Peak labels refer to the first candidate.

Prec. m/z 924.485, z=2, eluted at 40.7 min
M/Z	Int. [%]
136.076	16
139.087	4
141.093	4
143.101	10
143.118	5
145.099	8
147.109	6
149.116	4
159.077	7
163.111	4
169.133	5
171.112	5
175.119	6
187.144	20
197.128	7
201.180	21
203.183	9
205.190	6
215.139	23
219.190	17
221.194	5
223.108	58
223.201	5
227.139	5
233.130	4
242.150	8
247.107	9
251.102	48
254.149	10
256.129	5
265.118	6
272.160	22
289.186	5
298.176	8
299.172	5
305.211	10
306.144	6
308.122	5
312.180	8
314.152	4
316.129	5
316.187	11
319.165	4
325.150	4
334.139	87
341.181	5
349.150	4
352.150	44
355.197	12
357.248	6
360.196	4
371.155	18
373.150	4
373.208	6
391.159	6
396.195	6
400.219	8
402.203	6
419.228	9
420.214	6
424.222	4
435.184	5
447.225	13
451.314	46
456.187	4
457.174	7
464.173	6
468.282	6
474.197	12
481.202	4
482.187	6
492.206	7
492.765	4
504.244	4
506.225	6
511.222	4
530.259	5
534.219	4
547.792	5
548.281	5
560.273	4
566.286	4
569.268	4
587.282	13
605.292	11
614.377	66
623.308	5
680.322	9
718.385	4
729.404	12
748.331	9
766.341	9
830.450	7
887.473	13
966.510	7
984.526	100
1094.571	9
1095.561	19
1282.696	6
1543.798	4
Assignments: 451.314 = y1, 614.377 = y2, 729.404 = y3, 830.450 = y4, 887.473 = y5, 984.526 = y6, 1282.696 = y9, 251.102 = b2, 352.150 = b3, 566.286 = b5, 623.308 = b6, 966.510 = y6-18, 1094.571 = y7-18, 1095.561 = y7-17, 547.792 = y7-18^2+, 334.139 = b3-18, 447.225 = b4-18, 548.281 = b5-18, 605.292 = b6-18, 718.385 = b7-18, 223.108 = a2, 143.118 = int GL-28, 159.077 = int TG, 171.112 = int GL, 187.144 = int TI-28, 197.128 = int TI-18, 215.139 = int TI, 242.150 = int LQ, 247.107 = int YT-18, 254.149 = int ITG-18, 256.129 = int PGT, 265.118 = int YT, 272.160 = int ITG, 298.176 = int TIT-18, 299.172 = int GLQ, 316.187 = int TIT, 371.155 = int PGTD, 373.208 = int TITG, 400.219 = int TGLQ, 534.219 = int PGTDY, 136.076 = Imm-Y, 305.211 = tag ion
Candidates:
- SYTITGLQPGTDYK[iTRAQ8plex] (prob. 0.99)
Modified residues: an iTRAQ 8-plex tag on K14 | Monoisotopic mass: 1846.9619 Da | Backbone bonds with an ion: 10 of 13 | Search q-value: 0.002 | Residues whose order the peaks leave open: S1-Y2, I4-T5, L7-Q8

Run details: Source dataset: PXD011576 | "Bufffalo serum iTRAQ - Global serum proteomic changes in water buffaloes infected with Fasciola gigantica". Material from Bos taurus was analysed. Recorded for this sample: material: serum; extract: abundant protein depletion (ProteoMiner), tryptic peptides. Proteolysis was carried out with trypsin. Fragmentation by HCD; spectra measured on LTQ Orbitrap.